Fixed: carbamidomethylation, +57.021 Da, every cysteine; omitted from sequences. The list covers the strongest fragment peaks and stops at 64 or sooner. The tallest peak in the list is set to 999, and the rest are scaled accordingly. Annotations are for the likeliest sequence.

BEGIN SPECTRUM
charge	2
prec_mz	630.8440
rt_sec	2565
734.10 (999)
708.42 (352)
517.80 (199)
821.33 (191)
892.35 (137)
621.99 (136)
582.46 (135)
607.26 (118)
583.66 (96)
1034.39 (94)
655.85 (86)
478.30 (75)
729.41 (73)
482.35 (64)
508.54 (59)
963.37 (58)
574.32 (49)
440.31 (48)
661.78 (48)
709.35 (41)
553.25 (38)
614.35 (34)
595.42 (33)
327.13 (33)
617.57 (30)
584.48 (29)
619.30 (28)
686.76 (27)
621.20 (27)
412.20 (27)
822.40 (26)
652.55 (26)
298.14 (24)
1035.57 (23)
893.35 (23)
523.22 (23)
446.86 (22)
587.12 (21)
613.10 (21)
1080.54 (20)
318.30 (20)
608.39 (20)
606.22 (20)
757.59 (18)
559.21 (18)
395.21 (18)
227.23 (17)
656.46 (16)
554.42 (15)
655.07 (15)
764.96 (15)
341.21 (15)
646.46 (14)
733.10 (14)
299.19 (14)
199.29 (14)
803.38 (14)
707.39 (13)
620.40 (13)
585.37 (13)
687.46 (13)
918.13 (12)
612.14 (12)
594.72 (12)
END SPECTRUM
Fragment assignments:
- b3, 298.14
- y2, 318.30
- a5, 412.20
- b5, 440.31
- y7++, 446.86
- y3, 478.30
- y8++, 482.35
- y9++, 517.80
- b6, 553.25
- b6 M+1, 554.42
- y10++, 574.32
- y4, 607.26
- y4 M+1, 608.39
- parent-H2O++, 621.99
- y5, 708.42
- y5 M+1, 709.35
- y6, 821.33
- y6 M+1, 822.40
- y7, 892.35
- y7 M+1, 893.35
- y8, 963.37
- y9, 1034.39
- y9 M+1, 1035.57
- b10, 1080.54
Matches:
#1 ILAAALTECHR[+6.0201] (99%)
Modified residues: a heavy SILAC label on R11
Formula: C47[13C]6H91N17O16S
Monoisotopic mass: 1259.6752 Da
Matched intensity: 46%
Cleavages seen: 10 of 10
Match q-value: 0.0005
Protein match: Ran GTPase-activating protein 1 (Rangap1, P46061)
Species: Mus musculus
Stretches of unproven order: none

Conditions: Organism(s): Mus musculus. TtT/GF cells SILAC-labelled (light Arg/Lys vs 13C6 Arg/Lys); vehicle (light) mixed with TGFβ or SB431542 (heavy) samples; proteins fractionated into about 24 fractions; LC-MS/MS on LTQ Orbitrap. Conditions of this sample: strain: TtT/GF; material: cultured cells; silac mix: vehicle (light) and SB431542 TGFβ receptor I inhibitor (heavy); fraction: fraction 16. Proteins were proteolysed with trypsin. Acquisition was done on LTQ Orbitrap. Fragments were measured at unit resolution, so match them within 0.5 m/z.